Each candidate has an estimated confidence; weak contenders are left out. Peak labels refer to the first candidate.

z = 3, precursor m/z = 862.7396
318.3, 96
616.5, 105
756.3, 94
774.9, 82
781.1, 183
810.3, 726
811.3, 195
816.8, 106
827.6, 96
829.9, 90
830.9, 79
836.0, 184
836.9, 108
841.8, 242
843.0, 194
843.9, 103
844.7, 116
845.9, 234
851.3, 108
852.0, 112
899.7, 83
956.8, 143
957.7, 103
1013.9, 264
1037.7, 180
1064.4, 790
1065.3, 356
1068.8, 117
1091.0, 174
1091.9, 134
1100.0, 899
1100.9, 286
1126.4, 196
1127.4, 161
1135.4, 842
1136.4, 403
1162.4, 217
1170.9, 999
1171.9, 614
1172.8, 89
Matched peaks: b3 = 318.3, y7 = 756.3, b17++ = 852.0, y17++ = 899.7, y18++ = 956.8, y19++ = 1013.9, y20++ = 1064.4, y21++ = 1100.0, y22++ = 1135.4, y23++ = 1170.9
Best hit: M(ox)VAAATNNLC(pam)EAANAAVQGHASQEK [long shot, 35%] / none of these [likely, 65%]

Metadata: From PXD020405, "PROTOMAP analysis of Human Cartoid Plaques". The sample derives from Homo sapiens. Recorded for this sample: material: carotid atherosclerotic plaque tissue; clinical group: carotid atherosclerosis; method: SDS-PAGE in-gel tryptic digest, label-free LC-MS/MS; fraction: gel band 2. Proteolysis was carried out with trypsin. The data were collected using CID fragmentation. Low-resolution MS/MS; allow 0.5 m/z on fragment masses.